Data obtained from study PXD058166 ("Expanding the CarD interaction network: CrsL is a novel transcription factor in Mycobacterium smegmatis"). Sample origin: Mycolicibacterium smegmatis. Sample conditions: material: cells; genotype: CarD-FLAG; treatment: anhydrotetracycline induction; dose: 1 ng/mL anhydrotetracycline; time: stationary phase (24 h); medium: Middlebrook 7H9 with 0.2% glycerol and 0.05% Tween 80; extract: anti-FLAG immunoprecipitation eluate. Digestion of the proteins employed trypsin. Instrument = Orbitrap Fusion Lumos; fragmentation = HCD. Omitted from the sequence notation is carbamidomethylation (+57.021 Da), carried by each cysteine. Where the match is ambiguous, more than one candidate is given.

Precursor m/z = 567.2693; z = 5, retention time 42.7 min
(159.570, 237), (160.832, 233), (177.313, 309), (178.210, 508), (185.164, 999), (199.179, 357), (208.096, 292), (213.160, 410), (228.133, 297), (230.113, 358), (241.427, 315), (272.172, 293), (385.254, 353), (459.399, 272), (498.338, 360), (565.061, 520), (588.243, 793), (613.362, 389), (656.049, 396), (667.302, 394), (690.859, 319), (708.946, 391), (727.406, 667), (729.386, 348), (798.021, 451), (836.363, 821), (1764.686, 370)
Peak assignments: {"a2": 185.16, "b2": 213.16, "y2": 272.17, "y3": 385.25, "y4": 498.34, "y5": 613.36, "y7": 727.41, "y22^3": 798.02, "y23^3": 836.36}
Suggested sequence: VLIDAIRADADDDHSDHDMGGDIIPR 90%
Modifications: none | Molecular formula: C117H186N36O44S | Calculated mass: 2831.3144 Da | Error: -1.5 ppm | Intensity explained: 41% | Backbone bonds with an ion: 8 of 25 | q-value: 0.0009 | Source protein: Glucose-1-phosphate adenylyltransferase (glgC, A0R2E1) | Residues: 207-232 | Organism: Mycolicibacterium smegmatis | Precursor neutral mass: 2831.310 Da